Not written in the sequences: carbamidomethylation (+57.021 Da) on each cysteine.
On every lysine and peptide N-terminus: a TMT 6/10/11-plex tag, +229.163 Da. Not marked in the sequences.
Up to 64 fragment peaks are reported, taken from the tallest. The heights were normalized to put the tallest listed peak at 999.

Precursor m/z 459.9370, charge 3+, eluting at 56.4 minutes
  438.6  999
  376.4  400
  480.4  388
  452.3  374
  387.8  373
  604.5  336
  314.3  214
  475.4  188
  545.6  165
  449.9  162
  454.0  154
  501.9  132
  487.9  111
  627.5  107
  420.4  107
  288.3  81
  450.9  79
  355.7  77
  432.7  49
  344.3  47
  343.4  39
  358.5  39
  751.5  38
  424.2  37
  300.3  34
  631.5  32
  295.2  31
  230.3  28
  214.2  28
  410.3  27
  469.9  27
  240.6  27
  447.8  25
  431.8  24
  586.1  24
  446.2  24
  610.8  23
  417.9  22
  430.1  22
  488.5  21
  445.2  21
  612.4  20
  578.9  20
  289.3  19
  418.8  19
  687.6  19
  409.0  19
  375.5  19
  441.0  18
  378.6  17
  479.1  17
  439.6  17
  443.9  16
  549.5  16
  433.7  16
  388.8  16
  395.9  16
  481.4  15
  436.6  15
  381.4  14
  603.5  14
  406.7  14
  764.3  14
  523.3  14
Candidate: LHFM(ox)EVK
How sure: 99%
Calculated monoisotopic mass: 1376.7892 Da
Error: -0.0 ppm
Matched intensity: 54%
Bonds covered: 6 of 6
From protein: Myosin-binding protein C, cardiac-type (Mybpc3, O70468)
Protein positions: 625-631
Organism: Mus musculus
Identified fragments:
* 376.4 = y1
* 475.4 = y2
* 604.5 = y3
* 751.5 = y4
* 449.9 = y5^2
* 343.4 = b1
* 480.4 = b2
* 627.5 = b3
* 314.3 = b3^2
* 387.8 = b4^2
* 501.9 = b6^2
* 358.5 = y1-H2O
* 452.3 = b5^2 or a2
* 454.0 = precursor-H2O^3
* 481.4 = b2 iso1

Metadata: The sample is from Mus musculus. The sample: strain: Diversity Outbred; material: heart; mixed in run: 10 mice of ages 6, 12 and 18 months, both sexes. Proteins were cut into peptides with trypsin. Fragmentation: CID; instrument: Orbitrap Fusion. Fragment m/z values are accurate only to about 0.5.